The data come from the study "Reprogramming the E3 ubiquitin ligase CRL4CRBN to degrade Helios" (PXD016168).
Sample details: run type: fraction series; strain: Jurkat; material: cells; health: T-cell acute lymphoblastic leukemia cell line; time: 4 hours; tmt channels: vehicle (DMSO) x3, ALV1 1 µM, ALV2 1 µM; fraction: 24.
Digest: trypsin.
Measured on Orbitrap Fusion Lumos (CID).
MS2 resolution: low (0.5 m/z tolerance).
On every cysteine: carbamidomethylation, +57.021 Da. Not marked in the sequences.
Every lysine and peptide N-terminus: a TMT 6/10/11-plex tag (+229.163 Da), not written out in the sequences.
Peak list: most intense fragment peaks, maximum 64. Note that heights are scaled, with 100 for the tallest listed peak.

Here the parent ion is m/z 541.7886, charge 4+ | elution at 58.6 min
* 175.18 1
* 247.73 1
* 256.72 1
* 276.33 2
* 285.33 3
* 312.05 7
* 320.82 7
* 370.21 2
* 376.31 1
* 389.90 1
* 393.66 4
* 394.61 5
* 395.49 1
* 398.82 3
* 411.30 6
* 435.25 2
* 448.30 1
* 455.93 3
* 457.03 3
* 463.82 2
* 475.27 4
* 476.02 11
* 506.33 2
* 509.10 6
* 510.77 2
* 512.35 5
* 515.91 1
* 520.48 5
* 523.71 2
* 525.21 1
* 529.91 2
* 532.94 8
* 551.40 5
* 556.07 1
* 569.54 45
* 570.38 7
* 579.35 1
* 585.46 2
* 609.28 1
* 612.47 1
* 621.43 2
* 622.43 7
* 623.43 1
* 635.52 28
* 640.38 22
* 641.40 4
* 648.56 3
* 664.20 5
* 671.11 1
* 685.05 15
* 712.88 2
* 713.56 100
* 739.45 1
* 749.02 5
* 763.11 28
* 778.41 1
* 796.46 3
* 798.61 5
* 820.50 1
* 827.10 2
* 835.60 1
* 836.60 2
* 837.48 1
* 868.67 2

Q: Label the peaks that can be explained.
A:
411.30,y3 +VHR
512.35,y4 +T
569.54,y5 +G
285.33,y5²⁺
640.38,y6 +A
320.82,y6²⁺
796.46,y8 +GV
398.82,y8²⁺
648.56,y13²⁺
435.25,b6²⁺
463.82,b7²⁺ +G
685.05,b11²⁺
713.56,b12²⁺ +G
763.11,b13²⁺ +V
798.61,b14²⁺ +A
827.10,b15²⁺ +G
551.40,y5-H2O
622.43,y6-H2O
635.52,b10²⁺ or b4
570.38,y5+i
623.43,y6-H2O+i
641.40,y6+i

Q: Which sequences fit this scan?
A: CASSPHGLVMVGVAGTVHR
Conf.: 0.99

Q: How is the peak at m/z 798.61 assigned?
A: That peak, m/z 798.61, is b14²⁺: the first 14 residues (CASSPHGLVMVGVA), charge 2+.

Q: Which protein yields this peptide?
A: Uncharacterized protein C3orf38 (C3orf38, Q5JPI3), residues 224 to 242.

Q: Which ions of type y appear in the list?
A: y3, y4, y5, y6, y8 and y13.

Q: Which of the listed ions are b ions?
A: b6, b7, b11, b12, b13, b14 and b15.